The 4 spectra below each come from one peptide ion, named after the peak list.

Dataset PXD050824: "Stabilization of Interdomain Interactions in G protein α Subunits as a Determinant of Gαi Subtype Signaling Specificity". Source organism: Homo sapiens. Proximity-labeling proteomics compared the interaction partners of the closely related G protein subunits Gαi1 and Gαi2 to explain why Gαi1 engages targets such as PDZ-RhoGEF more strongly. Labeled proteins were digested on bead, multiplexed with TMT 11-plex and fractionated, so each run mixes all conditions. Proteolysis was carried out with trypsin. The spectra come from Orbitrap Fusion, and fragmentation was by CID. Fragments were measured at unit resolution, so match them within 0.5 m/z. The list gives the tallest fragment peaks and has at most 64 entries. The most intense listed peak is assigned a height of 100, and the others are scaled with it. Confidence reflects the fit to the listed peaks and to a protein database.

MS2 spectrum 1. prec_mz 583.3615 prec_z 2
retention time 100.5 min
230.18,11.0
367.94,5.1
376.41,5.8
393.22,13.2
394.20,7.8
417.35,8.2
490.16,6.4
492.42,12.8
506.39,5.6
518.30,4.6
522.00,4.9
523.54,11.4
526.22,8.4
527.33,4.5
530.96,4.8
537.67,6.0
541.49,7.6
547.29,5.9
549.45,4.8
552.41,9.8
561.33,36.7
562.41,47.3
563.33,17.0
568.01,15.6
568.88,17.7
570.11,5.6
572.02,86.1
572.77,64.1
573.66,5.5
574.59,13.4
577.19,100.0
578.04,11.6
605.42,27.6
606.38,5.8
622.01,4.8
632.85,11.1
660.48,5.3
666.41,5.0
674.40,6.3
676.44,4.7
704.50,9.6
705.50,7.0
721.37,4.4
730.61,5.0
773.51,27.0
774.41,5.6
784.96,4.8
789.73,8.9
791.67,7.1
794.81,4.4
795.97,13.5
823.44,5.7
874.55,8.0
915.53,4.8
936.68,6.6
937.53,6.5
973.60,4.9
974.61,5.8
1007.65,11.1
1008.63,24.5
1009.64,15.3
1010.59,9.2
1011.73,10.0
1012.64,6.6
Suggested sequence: [+229.1629]-YVLVSTVR 98%
PTMs: a TMT 6/10/11-plex tag on the N-terminus; Error: +1.3 ppm; Taxon: Homo sapiens; Precursor neutral mass: 1164.708 Da; Order not shown by the fragments: S5-R8
Assigned peaks:
230.18,11.0 (unassigned)
367.94,5.1 (unassigned)
376.41,5.8 (unassigned)
393.22,13.2 (b1)
394.20,7.8 (unassigned)
417.35,8.2 (unassigned)
490.16,6.4 (unassigned)
492.42,12.8 (b2)
506.39,5.6 (unassigned)
518.30,4.6 (unassigned)
522.00,4.9 (unassigned)
523.54,11.4 (unassigned)
526.22,8.4 (unassigned)
527.33,4.5 (unassigned)
530.96,4.8 (unassigned)
537.67,6.0 (unassigned)
541.49,7.6 (unassigned)
547.29,5.9 (unassigned)
549.45,4.8 (unassigned)
552.41,9.8 (unassigned)
561.33,36.7 (y5)
562.41,47.3 (unassigned)
563.33,17.0 (unassigned)
568.01,15.6 (unassigned)
568.88,17.7 (unassigned)
570.11,5.6 (unassigned)
572.02,86.1 (unassigned)
572.77,64.1 (unassigned)
573.66,5.5 (unassigned)
574.59,13.4 (parent-H2O^2)
577.19,100.0 (unassigned)
578.04,11.6 (unassigned)
605.42,27.6 (b3)
606.38,5.8 (b3 13C)
622.01,4.8 (unassigned)
632.85,11.1 (unassigned)
660.48,5.3 (unassigned)
666.41,5.0 (unassigned)
674.40,6.3 (y6)
676.44,4.7 (a4)
704.50,9.6 (b4)
705.50,7.0 (unassigned)
721.37,4.4 (unassigned)
730.61,5.0 (unassigned)
773.51,27.0 (y7 or b5-H2O)
774.41,5.6 (unassigned)
784.96,4.8 (unassigned)
789.73,8.9 (unassigned)
791.67,7.1 (unassigned)
794.81,4.4 (unassigned)
795.97,13.5 (unassigned)
823.44,5.7 (unassigned)
874.55,8.0 (b6-H2O)
915.53,4.8 (unassigned)
936.68,6.6 (unassigned)
937.53,6.5 (unassigned)
973.60,4.9 (b7-H2O)
974.61,5.8 (unassigned)
1007.65,11.1 (unassigned)
1008.63,24.5 (unassigned)
1009.64,15.3 (unassigned)
1010.59,9.2 (unassigned)
1011.73,10.0 (unassigned)
1012.64,6.6 (unassigned)

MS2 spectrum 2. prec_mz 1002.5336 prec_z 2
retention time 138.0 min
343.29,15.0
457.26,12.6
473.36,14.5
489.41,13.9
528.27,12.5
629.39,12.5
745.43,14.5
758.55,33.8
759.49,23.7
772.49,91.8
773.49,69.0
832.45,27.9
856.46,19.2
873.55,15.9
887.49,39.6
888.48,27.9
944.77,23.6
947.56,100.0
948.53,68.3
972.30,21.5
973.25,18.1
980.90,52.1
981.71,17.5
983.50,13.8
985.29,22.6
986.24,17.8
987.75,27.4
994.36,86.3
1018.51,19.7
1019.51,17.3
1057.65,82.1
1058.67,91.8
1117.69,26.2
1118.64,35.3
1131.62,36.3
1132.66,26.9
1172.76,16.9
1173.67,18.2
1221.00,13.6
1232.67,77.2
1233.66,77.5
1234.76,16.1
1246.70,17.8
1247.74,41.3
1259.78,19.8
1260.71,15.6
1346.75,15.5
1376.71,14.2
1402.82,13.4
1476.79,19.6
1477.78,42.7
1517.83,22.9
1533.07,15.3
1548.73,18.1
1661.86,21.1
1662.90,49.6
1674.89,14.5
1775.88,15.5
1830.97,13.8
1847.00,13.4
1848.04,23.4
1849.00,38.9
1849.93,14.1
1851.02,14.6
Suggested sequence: [+229.1629]-TGTLTEDGLDLWGIQR 90%
PTMs: a TMT 6/10/11-plex tag on the N-terminus; Error: -0.0 ppm; Taxon: Homo sapiens; Precursor neutral mass: 2003.053 Da; Order not shown by the fragments: T1-T3, T5-E6, G8-L9, L11-W12, G13-R16
Assigned peaks:
343.29,15.0 (unassigned)
457.26,12.6 (unassigned)
473.36,14.5 (y4)
489.41,13.9 (b3)
528.27,12.5 (unassigned)
629.39,12.5 (unassigned)
745.43,14.5 (unassigned)
758.55,33.8 (y13^2)
759.49,23.7 (unassigned)
772.49,91.8 (y6)
773.49,69.0 (unassigned)
832.45,27.9 (b6)
856.46,19.2 (unassigned)
873.55,15.9 (unassigned)
887.49,39.6 (y7)
888.48,27.9 (y7 13C)
944.77,23.6 (unassigned)
947.56,100.0 (b7)
948.53,68.3 (b7 13C)
972.30,21.5 (unassigned)
973.25,18.1 (unassigned)
980.90,52.1 (unassigned)
981.71,17.5 (unassigned)
983.50,13.8 (y8-NH3)
985.29,22.6 (unassigned)
986.24,17.8 (unassigned)
987.75,27.4 (unassigned)
994.36,86.3 (unassigned)
1018.51,19.7 (unassigned)
1019.51,17.3 (unassigned)
1057.65,82.1 (y9)
1058.67,91.8 (unassigned)
1117.69,26.2 (b9)
1118.64,35.3 (unassigned)
1131.62,36.3 (unassigned)
1132.66,26.9 (unassigned)
1172.76,16.9 (y10)
1173.67,18.2 (unassigned)
1221.00,13.6 (unassigned)
1232.67,77.2 (b10)
1233.66,77.5 (unassigned)
1234.76,16.1 (unassigned)
1246.70,17.8 (unassigned)
1247.74,41.3 (unassigned)
1259.78,19.8 (unassigned)
1260.71,15.6 (unassigned)
1346.75,15.5 (unassigned)
1376.71,14.2 (unassigned)
1402.82,13.4 (y12)
1476.79,19.6 (unassigned)
1477.78,42.7 (unassigned)
1517.83,22.9 (unassigned)
1533.07,15.3 (unassigned)
1548.73,18.1 (unassigned)
1661.86,21.1 (unassigned)
1662.90,49.6 (unassigned)
1674.89,14.5 (unassigned)
1775.88,15.5 (unassigned)
1830.97,13.8 (unassigned)
1847.00,13.4 (unassigned)
1848.04,23.4 (unassigned)
1849.00,38.9 (unassigned)
1849.93,14.1 (unassigned)
1851.02,14.6 (unassigned)

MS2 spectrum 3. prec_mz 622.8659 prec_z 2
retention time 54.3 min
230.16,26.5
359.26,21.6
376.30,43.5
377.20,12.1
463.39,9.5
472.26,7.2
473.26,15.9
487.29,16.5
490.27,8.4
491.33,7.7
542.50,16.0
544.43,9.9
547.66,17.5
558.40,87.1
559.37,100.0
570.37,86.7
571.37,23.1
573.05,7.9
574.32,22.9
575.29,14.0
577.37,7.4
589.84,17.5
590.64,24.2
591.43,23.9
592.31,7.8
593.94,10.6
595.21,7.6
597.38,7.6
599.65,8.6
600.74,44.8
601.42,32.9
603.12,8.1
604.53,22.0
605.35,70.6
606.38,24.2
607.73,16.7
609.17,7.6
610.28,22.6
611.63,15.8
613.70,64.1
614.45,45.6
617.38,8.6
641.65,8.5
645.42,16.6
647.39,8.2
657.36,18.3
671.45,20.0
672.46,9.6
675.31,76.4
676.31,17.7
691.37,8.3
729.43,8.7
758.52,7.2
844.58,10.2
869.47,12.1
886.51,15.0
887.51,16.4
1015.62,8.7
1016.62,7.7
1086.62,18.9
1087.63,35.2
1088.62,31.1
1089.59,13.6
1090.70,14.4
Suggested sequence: [+229.1629]-EQSTPPK[+229.1629] 99%
PTMs: a TMT 6/10/11-plex tag on the N-terminus and a TMT 6/10/11-plex tag on K7; Error: -0.4 ppm; Taxon: Homo sapiens; Precursor neutral mass: 1243.717 Da; Order not shown by the fragments: none
Assigned peaks:
230.16,26.5 (unassigned)
359.26,21.6 (b1)
376.30,43.5 (y1)
377.20,12.1 (y1 13C)
463.39,9.5 (unassigned)
472.26,7.2 (unassigned)
473.26,15.9 (y2)
487.29,16.5 (b2)
490.27,8.4 (unassigned)
491.33,7.7 (unassigned)
542.50,16.0 (unassigned)
544.43,9.9 (unassigned)
547.66,17.5 (unassigned)
558.40,87.1 (unassigned)
559.37,100.0 (unassigned)
570.37,86.7 (y3)
571.37,23.1 (y3 13C)
573.05,7.9 (unassigned)
574.32,22.9 (b3)
575.29,14.0 (unassigned)
577.37,7.4 (unassigned)
589.84,17.5 (unassigned)
590.64,24.2 (unassigned)
591.43,23.9 (unassigned)
592.31,7.8 (unassigned)
593.94,10.6 (unassigned)
595.21,7.6 (unassigned)
597.38,7.6 (unassigned)
599.65,8.6 (unassigned)
600.74,44.8 (unassigned)
601.42,32.9 (unassigned)
603.12,8.1 (unassigned)
604.53,22.0 (unassigned)
605.35,70.6 (unassigned)
606.38,24.2 (unassigned)
607.73,16.7 (unassigned)
609.17,7.6 (unassigned)
610.28,22.6 (unassigned)
611.63,15.8 (unassigned)
613.70,64.1 (parent-H2O^2)
614.45,45.6 (unassigned)
617.38,8.6 (unassigned)
641.65,8.5 (unassigned)
645.42,16.6 (unassigned)
647.39,8.2 (a4)
657.36,18.3 (b4-H2O)
671.45,20.0 (y4)
672.46,9.6 (y4 13C)
675.31,76.4 (b4)
676.31,17.7 (b4 13C)
691.37,8.3 (unassigned)
729.43,8.7 (unassigned)
758.52,7.2 (y5)
844.58,10.2 (unassigned)
869.47,12.1 (b6)
886.51,15.0 (y6)
887.51,16.4 (unassigned)
1015.62,8.7 (unassigned)
1016.62,7.7 (unassigned)
1086.62,18.9 (unassigned)
1087.63,35.2 (unassigned)
1088.62,31.1 (unassigned)
1089.59,13.6 (unassigned)
1090.70,14.4 (unassigned)

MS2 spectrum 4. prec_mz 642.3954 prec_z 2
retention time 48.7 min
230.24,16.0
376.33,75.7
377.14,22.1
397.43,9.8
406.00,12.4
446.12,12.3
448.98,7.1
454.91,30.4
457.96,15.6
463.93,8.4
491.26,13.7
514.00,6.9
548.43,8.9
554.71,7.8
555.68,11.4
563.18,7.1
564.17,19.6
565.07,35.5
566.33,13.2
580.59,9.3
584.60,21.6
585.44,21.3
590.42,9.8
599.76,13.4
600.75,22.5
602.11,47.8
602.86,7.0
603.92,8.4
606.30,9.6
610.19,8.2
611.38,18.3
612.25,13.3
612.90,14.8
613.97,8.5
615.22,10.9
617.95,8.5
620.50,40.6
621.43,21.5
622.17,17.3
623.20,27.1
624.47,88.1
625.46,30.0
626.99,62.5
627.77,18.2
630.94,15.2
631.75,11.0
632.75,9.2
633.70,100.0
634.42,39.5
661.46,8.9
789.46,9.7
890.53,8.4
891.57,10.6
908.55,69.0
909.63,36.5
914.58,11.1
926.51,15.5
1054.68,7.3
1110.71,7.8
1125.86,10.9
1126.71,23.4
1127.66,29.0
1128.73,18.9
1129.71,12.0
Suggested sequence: [+229.1629]-QHQLATK[+229.1629] 90%
PTMs: a TMT 6/10/11-plex tag on the N-terminus and a TMT 6/10/11-plex tag on K7; Error: -0.1 ppm; Taxon: Homo sapiens; Precursor neutral mass: 1282.776 Da; Order not shown by the fragments: H2-Q3, A5-T6
Assigned peaks:
230.24,16.0 (unassigned)
376.33,75.7 (y1)
377.14,22.1 (y1 13C)
397.43,9.8 (unassigned)
406.00,12.4 (unassigned)
446.12,12.3 (unassigned)
448.98,7.1 (unassigned)
454.91,30.4 (b6^2 or y6-H2O^2)
457.96,15.6 (unassigned)
463.93,8.4 (y6^2)
491.26,13.7 (unassigned)
514.00,6.9 (unassigned)
548.43,8.9 (y3)
554.71,7.8 (unassigned)
555.68,11.4 (unassigned)
563.18,7.1 (unassigned)
564.17,19.6 (unassigned)
565.07,35.5 (unassigned)
566.33,13.2 (unassigned)
580.59,9.3 (unassigned)
584.60,21.6 (unassigned)
585.44,21.3 (unassigned)
590.42,9.8 (unassigned)
599.76,13.4 (unassigned)
600.75,22.5 (unassigned)
602.11,47.8 (unassigned)
602.86,7.0 (unassigned)
603.92,8.4 (unassigned)
606.30,9.6 (b3-NH3)
610.19,8.2 (unassigned)
611.38,18.3 (unassigned)
612.25,13.3 (unassigned)
612.90,14.8 (unassigned)
613.97,8.5 (unassigned)
615.22,10.9 (unassigned)
617.95,8.5 (unassigned)
620.50,40.6 (unassigned)
621.43,21.5 (unassigned)
622.17,17.3 (unassigned)
623.20,27.1 (b3)
624.47,88.1 (unassigned)
625.46,30.0 (unassigned)
626.99,62.5 (unassigned)
627.77,18.2 (unassigned)
630.94,15.2 (unassigned)
631.75,11.0 (unassigned)
632.75,9.2 (unassigned)
633.70,100.0 (parent-H2O^2)
634.42,39.5 (unassigned)
661.46,8.9 (y4)
789.46,9.7 (y5 or b5-H2O)
890.53,8.4 (b6-H2O)
891.57,10.6 (b6-NH3)
908.55,69.0 (b6)
909.63,36.5 (b6 13C)
914.58,11.1 (unassigned)
926.51,15.5 (y6)
1054.68,7.3 (unassigned)
1110.71,7.8 (unassigned)
1125.86,10.9 (unassigned)
1126.71,23.4 (unassigned)
1127.66,29.0 (unassigned)
1128.73,18.9 (unassigned)
1129.71,12.0 (unassigned)